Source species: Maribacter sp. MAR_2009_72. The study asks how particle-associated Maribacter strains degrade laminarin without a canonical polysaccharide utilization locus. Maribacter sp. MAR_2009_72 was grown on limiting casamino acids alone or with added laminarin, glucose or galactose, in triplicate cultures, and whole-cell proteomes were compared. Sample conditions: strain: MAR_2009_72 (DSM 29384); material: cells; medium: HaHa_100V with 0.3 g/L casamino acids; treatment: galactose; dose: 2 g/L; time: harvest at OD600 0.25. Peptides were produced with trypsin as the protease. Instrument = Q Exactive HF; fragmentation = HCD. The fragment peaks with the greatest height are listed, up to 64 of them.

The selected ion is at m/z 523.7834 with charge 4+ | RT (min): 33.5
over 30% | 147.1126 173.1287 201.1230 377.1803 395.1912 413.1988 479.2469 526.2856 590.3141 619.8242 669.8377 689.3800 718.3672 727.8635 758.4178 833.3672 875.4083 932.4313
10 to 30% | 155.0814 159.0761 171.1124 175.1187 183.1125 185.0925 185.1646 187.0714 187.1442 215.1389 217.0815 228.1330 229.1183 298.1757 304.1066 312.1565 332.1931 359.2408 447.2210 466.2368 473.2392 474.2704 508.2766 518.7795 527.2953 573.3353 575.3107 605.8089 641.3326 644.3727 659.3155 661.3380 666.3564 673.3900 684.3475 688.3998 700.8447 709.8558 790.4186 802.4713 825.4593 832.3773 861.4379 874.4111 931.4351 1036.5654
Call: EVTTIIPGASSPNHIKDNAK (0.99)
Elemental formula: C90H150N26O31
Calculated mass: 2091.0960 Da
Explained intensity: 38%
Cleavages seen: 12 of 19
Precursor neutral mass: 2091.104 Da
Order not shown by the fragments: E1-V2, T3-I6, P12-N13, N18-A19
Matched peaks: 147.1126 y1; 201.1230 a2; 229.1183 b2; 312.1565 b3-H2O; 332.1931 y3; 413.1988 b4-H2O; 447.2210 y4; 479.2469 y14^3+; 518.7795 y9^2+; 526.2856 b5-H2O; 575.3107 y5; 605.8089 y11^2+; 641.3326 y12^2+; 661.3380 y13-NH3^2+; 669.8377 y13^2+; 688.3998 y6; 709.8558 y14-NH3^2+; 718.3672 y14^2+; 825.4593 y7; 1036.5654 y9